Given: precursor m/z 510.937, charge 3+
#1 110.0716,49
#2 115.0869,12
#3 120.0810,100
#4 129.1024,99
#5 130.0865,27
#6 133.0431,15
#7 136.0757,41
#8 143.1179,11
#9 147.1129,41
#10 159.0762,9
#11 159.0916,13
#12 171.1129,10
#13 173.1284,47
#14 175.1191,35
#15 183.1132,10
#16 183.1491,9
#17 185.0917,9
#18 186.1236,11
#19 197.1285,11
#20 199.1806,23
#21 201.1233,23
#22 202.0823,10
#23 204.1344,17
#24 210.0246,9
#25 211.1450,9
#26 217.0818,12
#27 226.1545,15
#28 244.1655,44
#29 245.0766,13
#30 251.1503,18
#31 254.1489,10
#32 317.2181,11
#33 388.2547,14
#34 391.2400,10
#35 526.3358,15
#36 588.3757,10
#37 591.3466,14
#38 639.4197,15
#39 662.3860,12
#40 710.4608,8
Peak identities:
110.0716  Imm-H
120.0810  Imm-F
129.1024  y1-H2O
130.0865  y1-NH3
147.1129  y1
226.1545  y2-H2O
244.1655  y2
251.1503  b2
591.3466  y5
662.3860  y6
Match: IHSAVTEMASLFPK
Estimated probability: 90%
Also possible: none close
PTMs: none
Share of listed intensity explained: 48%
Cleavages seen: 5 of 13
Neutral mass: 1529.789 Da

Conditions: Sample source (organism): Xenopus laevis. The study isolates L-bodies, RNA-protein condensates involved in RNA localization in Xenopus oocytes, and characterizes their proteome. Cross-linked stage II oocyte lysate was separated by size-exclusion chromatography, and void-volume fraction pools were immunoprecipitated with antibodies against an hnRNP protein or Staufen, or with control IgG, for LC-MS/MS. Formaldehyde cross-linked oocyte lysate, Sephacryl S400 size-exclusion, immunoprecipitation of void fractions, tryptic digestion, C18 Sep-Pak desalting; 90 min reversed-phase C18 gradient on Agilent 1200 HPLC with Q Exactive Plus. Experimental condition: material: oocyte lysate, cross-linked, size-exclusion void-volume fractions; time: stage II oocyte. Digested with trypsin.